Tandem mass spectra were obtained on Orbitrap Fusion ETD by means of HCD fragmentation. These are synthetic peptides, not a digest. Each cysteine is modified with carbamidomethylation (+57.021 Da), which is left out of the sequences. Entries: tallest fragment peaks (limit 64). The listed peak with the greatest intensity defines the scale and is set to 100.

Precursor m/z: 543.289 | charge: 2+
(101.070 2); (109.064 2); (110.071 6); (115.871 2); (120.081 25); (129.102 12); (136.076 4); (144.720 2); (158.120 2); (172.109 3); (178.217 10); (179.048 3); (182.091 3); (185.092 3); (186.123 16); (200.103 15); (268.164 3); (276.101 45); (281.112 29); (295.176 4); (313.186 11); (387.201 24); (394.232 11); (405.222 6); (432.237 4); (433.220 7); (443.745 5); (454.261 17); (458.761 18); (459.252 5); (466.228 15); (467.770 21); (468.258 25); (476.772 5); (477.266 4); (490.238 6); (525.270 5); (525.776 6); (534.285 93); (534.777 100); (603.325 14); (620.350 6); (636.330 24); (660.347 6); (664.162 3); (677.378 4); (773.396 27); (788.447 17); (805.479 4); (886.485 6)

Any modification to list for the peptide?
None.

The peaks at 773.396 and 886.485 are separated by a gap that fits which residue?
Peak-to-peak difference 113.089; matches leucine or isoleucine (L/I), residue mass 113.084.

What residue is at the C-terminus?
The residue is aspartate (D).

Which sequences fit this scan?
QAIHGIGKFD [secure]

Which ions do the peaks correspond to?
  101.070 a1
  110.071 imm(H)
  120.081 imm(F)
  172.109 a2
  182.091 b2-H2O
  186.123 int(GK)
  200.103 b2
  281.112 y2
  295.176 b3-H2O
  313.186 b3
  387.201 y7 2+
  394.232 b8-H2O 2+
  432.237 b4-H2O
  433.220 b4-NH3
  443.745 y8 2+
  466.228 y4
  467.770 b9-H2O 2+
  468.258 b9-NH3 2+
  476.772 b9 2+
  490.238 b5-NH3
  534.285 prec-H2O 2+
  534.777 prec-NH3 2+
  603.325 b6-NH3
  620.350 b6
  636.330 y6
  660.347 b7-NH3
  677.378 b7
  773.396 y7
  788.447 b8-NH3
  805.479 b8
  886.485 y8

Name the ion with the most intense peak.
The ion observed at m/z 534.777 is prec-NH3 2+. It represents the whole peptide after loss of ammonia.

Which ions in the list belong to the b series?
b2, b3, b6, b7, b8 and b9.